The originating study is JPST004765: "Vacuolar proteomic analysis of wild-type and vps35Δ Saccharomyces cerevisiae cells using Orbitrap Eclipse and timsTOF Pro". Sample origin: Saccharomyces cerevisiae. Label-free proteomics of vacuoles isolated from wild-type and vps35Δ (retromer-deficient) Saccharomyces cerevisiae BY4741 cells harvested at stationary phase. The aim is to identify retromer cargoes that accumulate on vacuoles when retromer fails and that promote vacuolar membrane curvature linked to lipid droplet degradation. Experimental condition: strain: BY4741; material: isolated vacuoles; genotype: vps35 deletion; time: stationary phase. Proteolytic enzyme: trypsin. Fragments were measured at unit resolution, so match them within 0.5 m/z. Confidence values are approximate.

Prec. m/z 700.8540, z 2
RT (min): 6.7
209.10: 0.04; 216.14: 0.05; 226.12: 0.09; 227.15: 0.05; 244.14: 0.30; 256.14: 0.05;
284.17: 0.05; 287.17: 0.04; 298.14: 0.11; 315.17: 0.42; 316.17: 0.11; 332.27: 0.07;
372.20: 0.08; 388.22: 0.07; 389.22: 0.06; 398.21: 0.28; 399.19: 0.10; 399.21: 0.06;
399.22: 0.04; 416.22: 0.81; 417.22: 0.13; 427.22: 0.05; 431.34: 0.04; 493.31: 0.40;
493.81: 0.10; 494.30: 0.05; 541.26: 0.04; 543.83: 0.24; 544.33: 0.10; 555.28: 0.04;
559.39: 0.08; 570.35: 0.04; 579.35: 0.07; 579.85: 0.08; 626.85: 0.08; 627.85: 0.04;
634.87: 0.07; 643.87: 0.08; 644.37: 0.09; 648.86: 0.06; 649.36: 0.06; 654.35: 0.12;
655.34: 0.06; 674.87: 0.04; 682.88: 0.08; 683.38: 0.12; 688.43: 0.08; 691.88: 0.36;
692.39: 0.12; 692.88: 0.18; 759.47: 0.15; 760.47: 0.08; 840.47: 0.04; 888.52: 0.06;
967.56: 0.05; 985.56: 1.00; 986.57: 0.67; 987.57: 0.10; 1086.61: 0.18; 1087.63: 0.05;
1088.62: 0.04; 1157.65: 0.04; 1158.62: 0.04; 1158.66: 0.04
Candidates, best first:
* NEATPEAEQVK(cam)K, 0.85
Modified residues: carbamidomethylation on K11; Share of listed intensity explained: 71%; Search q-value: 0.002; Observed mass: 1399.693 Da
Peak assignments: 216.14 a2; 226.12 b2-H2O; 244.14 b2; 287.17 a3; 298.14 b3-NH3; 315.17 b3; 332.27 y2; 388.22 a4; 398.21 b4-H2O; 416.22 b4; 417.22 b4 M+1; 431.34 y3; 493.31 y8^2; 543.83 y9^2; 559.39 y4; 579.35 y10^2; 643.87 y11^2; 688.43 y5; 691.88 parent-H2O^2; 759.47 y6; 760.47 y6 M+1; 888.52 y7; 967.56 y8-H2O; 985.56 y8; 986.57 y8 M+1; 1086.61 y9; 1087.63 y9 M+1; 1157.65 y10; 1158.62 y10 M+1